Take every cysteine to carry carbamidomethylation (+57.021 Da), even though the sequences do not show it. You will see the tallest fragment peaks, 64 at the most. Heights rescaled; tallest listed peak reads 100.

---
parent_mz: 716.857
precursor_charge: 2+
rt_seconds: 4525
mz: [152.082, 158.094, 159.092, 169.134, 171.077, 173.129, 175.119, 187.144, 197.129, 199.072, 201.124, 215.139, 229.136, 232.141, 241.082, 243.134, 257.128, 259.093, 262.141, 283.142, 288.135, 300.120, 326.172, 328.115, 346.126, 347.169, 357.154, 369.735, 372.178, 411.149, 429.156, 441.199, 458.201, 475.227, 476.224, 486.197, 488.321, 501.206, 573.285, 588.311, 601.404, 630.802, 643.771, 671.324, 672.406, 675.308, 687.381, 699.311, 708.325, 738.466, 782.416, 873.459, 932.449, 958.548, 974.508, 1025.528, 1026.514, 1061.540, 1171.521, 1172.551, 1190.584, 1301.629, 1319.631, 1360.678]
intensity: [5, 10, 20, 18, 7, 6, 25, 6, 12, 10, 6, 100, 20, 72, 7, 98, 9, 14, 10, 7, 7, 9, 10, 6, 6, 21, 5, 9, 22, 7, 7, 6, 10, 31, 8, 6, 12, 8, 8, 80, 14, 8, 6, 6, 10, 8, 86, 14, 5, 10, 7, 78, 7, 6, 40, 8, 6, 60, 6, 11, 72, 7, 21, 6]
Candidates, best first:
  IEESTWVLQDGR	0.99
PTMs: none; Molecular formula: C62H97N17O22; Monoisotopic mass: 1431.6994 Da; Share of listed intensity explained: 72%; Bond coverage: 11 of 11; Protein match: Nuclear migration protein nudC (692957, Q2F5N8); Residues: 223-234; Protein's organism: Bombyx mori; Order not shown by the fragments: none
Ion assignments:
m/z 215.14: a2
m/z 243.13: b2
m/z 687.38: y6
m/z 588.31: y5
m/z 873.46: y7
m/z 1190.58: y10
m/z 232.14: y2
m/z 1061.54: y9
m/z 974.51: y8
m/z 475.23: y4
m/z 175.12: y1
m/z 372.18: b3
m/z 1319.63: y11
m/z 347.17: y3
m/z 159.09: W immonium
m/z 259.09: internal EE
m/z 158.09: y1-NH3
m/z 458.20: y4-NH3
m/z 241.08: internal EE-H2O
m/z 288.14: internal TW
m/z 346.13: internal EES
m/z 328.12: internal EES-H2O
m/z 441.20: b4-H2O

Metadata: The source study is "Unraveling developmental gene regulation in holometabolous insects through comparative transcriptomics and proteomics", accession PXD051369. Source organism: Bombyx mori. Conditions of this sample: material: whole animal; time: egg, freshly laid (white); stage: egg. Digestion of the proteins employed trypsin. The measurements used Orbitrap Exploris 480 as the mass spectrometer and HCD for fragmentation.